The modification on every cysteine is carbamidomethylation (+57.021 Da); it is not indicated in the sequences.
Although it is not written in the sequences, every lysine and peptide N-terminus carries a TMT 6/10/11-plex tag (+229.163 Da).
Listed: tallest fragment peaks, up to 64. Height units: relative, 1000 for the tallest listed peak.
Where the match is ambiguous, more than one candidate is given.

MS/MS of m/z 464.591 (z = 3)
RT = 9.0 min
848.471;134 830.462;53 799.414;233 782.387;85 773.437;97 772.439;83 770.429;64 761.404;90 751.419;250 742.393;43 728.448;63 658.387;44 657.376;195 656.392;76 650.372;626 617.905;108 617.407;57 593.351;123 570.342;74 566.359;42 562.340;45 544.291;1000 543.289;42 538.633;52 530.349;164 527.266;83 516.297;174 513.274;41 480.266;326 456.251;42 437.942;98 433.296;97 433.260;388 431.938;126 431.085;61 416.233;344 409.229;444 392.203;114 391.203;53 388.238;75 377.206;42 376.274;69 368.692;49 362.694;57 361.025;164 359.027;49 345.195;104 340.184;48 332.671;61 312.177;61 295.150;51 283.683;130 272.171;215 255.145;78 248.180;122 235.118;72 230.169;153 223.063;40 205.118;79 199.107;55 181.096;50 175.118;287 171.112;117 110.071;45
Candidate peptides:
#1 DAQPTGLAPHR: 99%
Chemical formula: C57[13C]4H99N18[15N]O18
Monoisotopic mass: 1390.7520 Da
Matched intensity: 61%
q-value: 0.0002
Protein match: Uncharacterized protein (CTHT_0025330, G0S5Y1)
Location: 20-30
Organism: Chaetomium thermophilum
Order not shown by the fragments: none
Assignments: 110.071 -> Imm-H | 171.112 -> internal GL | 175.118 -> y1 | 181.096 -> internal PT-H2O | 199.107 -> internal PT | 205.118 -> y3++ | 230.169 -> intact tag | 235.118 -> internal PH | 295.150 -> y2-NH3 | 312.177 -> y2 | 345.195 -> b1 | 388.238 -> a2 | 392.203 -> y3-NH3 | 409.229 -> y3 | 416.233 -> b2 | 480.266 -> y4 | 516.297 -> a3 | 527.266 -> b3-NH3 | 544.291 -> b3 | 593.351 -> y5 | 650.372 -> y6 | 742.393 -> b5 | 751.419 -> y7 | 782.387 -> b6-NH3 | 799.414 -> b6 | 830.462 -> y8-H2O | 848.471 -> y8

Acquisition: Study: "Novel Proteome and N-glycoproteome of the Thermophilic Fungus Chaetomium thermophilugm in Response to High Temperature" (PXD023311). This sample is of Thermochaetoides thermophila origin. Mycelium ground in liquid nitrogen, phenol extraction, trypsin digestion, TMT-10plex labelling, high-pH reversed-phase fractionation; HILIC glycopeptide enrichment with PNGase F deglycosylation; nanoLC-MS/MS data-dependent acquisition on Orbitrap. Conditions of this sample: strain: CGMCC 3.17990; material: mycelium; medium: CCM medium; time: 3 days growth; temperature: 30, 50 and 55 °C mixed in one TMT set; fraction: 14. Enzyme: trypsin. Peptides were fragmented with HCD and the spectra were recorded on Q Exactive Plus.